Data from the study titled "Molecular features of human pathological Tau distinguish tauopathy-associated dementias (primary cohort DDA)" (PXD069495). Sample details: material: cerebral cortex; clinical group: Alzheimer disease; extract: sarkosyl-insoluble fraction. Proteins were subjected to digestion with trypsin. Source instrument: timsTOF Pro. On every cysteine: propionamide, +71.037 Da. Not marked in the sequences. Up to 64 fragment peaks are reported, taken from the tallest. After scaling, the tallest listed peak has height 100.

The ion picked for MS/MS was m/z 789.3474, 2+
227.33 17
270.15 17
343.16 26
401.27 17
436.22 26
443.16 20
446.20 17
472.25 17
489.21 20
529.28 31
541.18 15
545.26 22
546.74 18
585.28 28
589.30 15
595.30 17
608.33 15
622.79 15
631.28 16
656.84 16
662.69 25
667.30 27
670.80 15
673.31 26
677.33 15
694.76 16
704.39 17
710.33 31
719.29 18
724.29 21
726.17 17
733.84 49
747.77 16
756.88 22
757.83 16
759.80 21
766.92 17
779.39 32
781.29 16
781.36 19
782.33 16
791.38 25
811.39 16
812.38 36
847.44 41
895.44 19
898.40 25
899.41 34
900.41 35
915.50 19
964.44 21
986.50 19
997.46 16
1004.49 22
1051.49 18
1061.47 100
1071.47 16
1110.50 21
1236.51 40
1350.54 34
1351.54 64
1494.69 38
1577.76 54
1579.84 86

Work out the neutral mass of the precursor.
1576.680 Da, from (m/z − 1.00728) × 2.

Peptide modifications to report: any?
Nope.

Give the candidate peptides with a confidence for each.
1. NIDCYSTDFCVR - 0.99

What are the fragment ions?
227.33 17 ?
270.15 17 ?
343.16 26 b(3)
401.27 17 ?
436.22 26 ?
443.16 20 ?
446.20 17 ?
472.25 17 ?
489.21 20 ?
529.28 31 ?
541.18 15 ?
545.26 22 ?
546.74 18 ?
585.28 28 ?
589.30 15 ?
595.30 17 y(4)
608.33 15 ?
622.79 15 ?
631.28 16 ?
656.84 16 ?
662.69 25 ?
667.30 27 ?
670.80 15 ?
673.31 26 ?
677.33 15 ?
694.76 16 ?
704.39 17 ?
710.33 31 y(5)
719.29 18 ?
724.29 21 ?
726.17 17 ?
733.84 49 ?
747.77 16 ?
756.88 22 ?
757.83 16 ?
759.80 21 ?
766.92 17 ?
779.39 32 ?
781.29 16 ?
781.36 19 ?
782.33 16 ?
791.38 25 ?
811.39 16 y(6)
812.38 36 ?
847.44 41 ?
895.44 19 ?
898.40 25 y(7)
899.41 34 ?
900.41 35 ?
915.50 19 ?
964.44 21 ?
986.50 19 ?
997.46 16 ?
1004.49 22 ?
1051.49 18 ?
1061.47 100 y(8)
1071.47 16 ?
1110.50 21 ?
1236.51 40 ?
1350.54 34 y(10)
1351.54 64 ?
1494.69 38 ?
1577.76 54 ?
1579.84 86 ?

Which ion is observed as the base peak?
The peak at m/z 1061.47 is y(8): the last 8 residues (YSTDFCVR), charge 1+.

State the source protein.
Membrane-bound acylglycerophosphatidylinositol O-acyltransferase MBOAT7 (MBOAT7, Q96N66), residues 301 to 312.